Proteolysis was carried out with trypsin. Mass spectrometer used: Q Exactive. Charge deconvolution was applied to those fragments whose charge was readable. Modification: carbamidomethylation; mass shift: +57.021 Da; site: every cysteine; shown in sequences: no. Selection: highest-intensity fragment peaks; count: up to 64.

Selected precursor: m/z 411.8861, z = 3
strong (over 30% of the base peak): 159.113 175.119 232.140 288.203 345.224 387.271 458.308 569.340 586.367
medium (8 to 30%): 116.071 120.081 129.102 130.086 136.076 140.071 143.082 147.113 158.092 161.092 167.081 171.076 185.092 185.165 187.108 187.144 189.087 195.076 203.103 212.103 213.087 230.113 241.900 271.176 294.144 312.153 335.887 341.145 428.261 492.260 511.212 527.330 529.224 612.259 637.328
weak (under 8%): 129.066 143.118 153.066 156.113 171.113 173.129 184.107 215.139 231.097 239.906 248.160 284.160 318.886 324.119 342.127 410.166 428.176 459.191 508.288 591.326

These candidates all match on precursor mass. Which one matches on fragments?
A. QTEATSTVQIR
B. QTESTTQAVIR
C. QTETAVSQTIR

Answer: B
The b and y ion matches total 3 for A, 6 for B and 3 for C.

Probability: 99%
What each peak is:
143.118,int(AV-CO)
158.092,y1-NH3
161.092,int(ST-CO)
171.076,int(ST-H2O)
171.113,int(AV)
175.119,y1
185.092,int(TT-H2O)
189.087,int(ST)
203.103,int(TT)
212.103,b2-H2O
213.087,b2-NH3
230.113,b2
231.097,int(TE)
271.176,y2-NH3
288.203,y2
341.145,b3-H2O
342.127,b3-NH3
387.271,y3
428.176,b4-H2O
458.308,y4
529.224,b5-H2O
569.340,y5-NH3
586.367,y5